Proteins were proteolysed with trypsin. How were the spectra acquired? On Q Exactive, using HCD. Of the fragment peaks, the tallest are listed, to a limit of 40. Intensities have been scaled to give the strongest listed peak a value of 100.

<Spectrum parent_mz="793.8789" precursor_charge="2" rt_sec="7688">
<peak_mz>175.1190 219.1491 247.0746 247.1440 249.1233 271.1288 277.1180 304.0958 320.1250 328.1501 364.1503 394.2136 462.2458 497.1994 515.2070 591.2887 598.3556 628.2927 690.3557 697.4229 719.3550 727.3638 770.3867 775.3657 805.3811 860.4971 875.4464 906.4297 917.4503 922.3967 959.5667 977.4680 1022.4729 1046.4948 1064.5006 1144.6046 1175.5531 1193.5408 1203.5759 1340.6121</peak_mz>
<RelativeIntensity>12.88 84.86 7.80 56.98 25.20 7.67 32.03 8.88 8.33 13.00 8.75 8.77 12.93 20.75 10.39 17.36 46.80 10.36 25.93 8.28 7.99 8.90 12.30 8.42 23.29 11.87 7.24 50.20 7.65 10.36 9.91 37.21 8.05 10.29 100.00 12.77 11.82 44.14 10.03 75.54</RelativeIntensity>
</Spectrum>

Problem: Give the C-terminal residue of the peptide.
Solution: Residue: arginine (R).

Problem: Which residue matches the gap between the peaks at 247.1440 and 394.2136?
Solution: Taking the difference yields 147.0696, in agreement with phenylalanine (F), residue mass 147.0684.

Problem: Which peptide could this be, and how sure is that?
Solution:
#1 FVFESATDVETWR: near certain

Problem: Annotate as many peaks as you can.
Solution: 175.1190 y1, 219.1491 a2, 247.1440 b2, 249.1233 int FE-CO, 277.1180 int FE, 364.1503 int FES, 394.2136 b3, 462.2458 y3, 591.2887 y4, 690.3557 y5, 805.3811 y6, 906.4297 y7, 977.4680 y8, 1046.4948 y9-H2O, 1064.5006 y9, 1193.5408 y10, 1340.6121 y11

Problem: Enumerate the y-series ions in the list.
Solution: y1, y3, y4, y5, y6, y7, y8, y9, y10 and y11.

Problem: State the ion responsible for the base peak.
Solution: m/z 1064.5006 corresponds to y9, i.e. the last 9 residues (SATDVETWR), charge 1+.

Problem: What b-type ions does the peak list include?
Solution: b2 and b3.

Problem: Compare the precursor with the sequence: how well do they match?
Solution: That is an error of +1.2 ppm, since the calculated m/z is 793.8779.